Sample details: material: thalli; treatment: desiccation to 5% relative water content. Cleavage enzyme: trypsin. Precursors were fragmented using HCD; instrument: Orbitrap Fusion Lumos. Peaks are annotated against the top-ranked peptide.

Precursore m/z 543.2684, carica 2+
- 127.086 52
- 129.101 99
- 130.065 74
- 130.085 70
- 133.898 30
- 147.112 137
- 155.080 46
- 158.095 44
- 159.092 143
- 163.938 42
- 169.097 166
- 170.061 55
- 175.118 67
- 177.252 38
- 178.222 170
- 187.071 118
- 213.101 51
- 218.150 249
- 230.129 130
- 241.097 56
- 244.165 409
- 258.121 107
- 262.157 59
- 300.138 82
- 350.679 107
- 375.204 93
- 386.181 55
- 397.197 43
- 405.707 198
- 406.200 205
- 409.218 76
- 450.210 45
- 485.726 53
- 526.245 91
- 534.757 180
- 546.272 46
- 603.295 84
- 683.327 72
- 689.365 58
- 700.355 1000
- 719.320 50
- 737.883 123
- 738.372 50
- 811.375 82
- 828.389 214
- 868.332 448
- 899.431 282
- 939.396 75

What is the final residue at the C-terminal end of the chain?
R (arginine).

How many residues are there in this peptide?
9 residues in total.

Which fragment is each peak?
127.086 (int PG-CO); 155.080 (int PG); 158.095 (y1-NH3); 159.092 (W immonium); 175.118 (y1); 230.129 (a2); 258.121 (b2); 350.679 (y6++); 386.181 (b3); 405.707 (y7-H2O++); 406.200 (y7-NH3++); 409.218 (y3); 534.757 (precursor-NH3++); 546.272 (y4); 603.295 (y5); 683.327 (y6-NH3); 700.355 (y6); 811.375 (y7-NH3); 899.431 (y8)

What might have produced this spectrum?
WAQPGHFSR
ID confidence: 0.99

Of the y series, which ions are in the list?
y1, y3, y4, y5, y6 and y8.

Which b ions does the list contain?
b2 and b3.